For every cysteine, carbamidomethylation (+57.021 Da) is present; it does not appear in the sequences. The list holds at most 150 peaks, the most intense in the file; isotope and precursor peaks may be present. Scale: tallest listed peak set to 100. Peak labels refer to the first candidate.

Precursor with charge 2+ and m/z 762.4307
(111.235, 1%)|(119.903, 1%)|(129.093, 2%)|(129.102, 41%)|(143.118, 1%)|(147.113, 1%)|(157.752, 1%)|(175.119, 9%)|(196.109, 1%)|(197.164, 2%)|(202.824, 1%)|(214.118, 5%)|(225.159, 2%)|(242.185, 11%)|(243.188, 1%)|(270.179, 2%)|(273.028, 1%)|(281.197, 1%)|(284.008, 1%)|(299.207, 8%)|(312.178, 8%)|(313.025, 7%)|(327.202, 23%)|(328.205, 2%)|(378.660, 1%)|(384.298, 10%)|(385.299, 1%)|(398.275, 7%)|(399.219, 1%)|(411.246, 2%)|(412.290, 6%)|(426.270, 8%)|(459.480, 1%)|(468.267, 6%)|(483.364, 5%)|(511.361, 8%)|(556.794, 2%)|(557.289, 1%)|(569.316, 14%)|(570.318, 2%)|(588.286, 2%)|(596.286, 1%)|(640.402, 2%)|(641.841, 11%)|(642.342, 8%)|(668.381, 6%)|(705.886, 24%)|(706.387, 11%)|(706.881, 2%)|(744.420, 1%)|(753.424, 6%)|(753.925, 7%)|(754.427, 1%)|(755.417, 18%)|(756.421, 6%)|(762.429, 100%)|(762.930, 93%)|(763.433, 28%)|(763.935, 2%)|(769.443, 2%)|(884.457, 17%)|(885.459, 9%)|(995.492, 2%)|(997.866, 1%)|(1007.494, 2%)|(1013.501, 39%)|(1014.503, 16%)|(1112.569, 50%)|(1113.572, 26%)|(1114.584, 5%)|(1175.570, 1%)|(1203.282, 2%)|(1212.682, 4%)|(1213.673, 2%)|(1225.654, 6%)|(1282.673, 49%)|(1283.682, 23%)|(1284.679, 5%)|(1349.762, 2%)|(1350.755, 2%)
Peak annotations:
* 175.119 = y1
* 225.159 = b2-NH3
* 242.185 = b2
* 243.188 = b2 13C
* 270.179 = internal GIV
* 281.197 = b3-H2O
* 299.207 = b3
* 312.178 = y2
* 384.298 = a4
* 385.299 = a4 13C
* 398.275 = internal KGIV
* 411.246 = y3
* 412.290 = b4
* 468.267 = y4
* 483.364 = a5
* 511.361 = b5
* 556.794 = y10++
* 569.316 = y5
* 570.318 = y5 13C
* 640.402 = b6
* 641.841 = y12++
* 642.342 = y12++ 13C
* 668.381 = y6
* 705.886 = y13++
* 706.387 = y13++ 13C
* 753.424 = precursor-H2O++
* 753.925 = precursor-NH3++
* 754.427 = precursor-NH3++ 13C
* 755.417 = y7
* 756.421 = y7 13C
* 762.429 = precursor++
* 762.930 = precursor++ 13C
* 763.433 = precursor++ 13C2
* 763.935 = precursor++ 13C3
* 769.443 = b7
* 884.457 = y8
* 885.459 = y8 13C
* 995.492 = y9-H2O
* 1013.501 = y9
* 1014.503 = y9 13C
* 1112.569 = y10
* 1113.572 = y10 13C
* 1114.584 = y10 13C2
* 1212.682 = b12
* 1225.654 = y11
* 1282.673 = y12
* 1283.682 = y12 13C
* 1284.679 = y12 13C2
Proposed peptide: IKGIVEESVTGVHR
Certainty: 0.99
Theoretical neutral mass: 1522.8467 Da | Mass error: +0.1 ppm | Matched intensity: 85% | Bond coverage: 13 of 13 | Protein's organism: Homo sapiens | Observed mass: 1522.847 Da | Stretches of unproven order: none

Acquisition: Organism: Homo sapiens. The proteins had been digested by trypsin. The spectra were recorded with HCD fragmentation.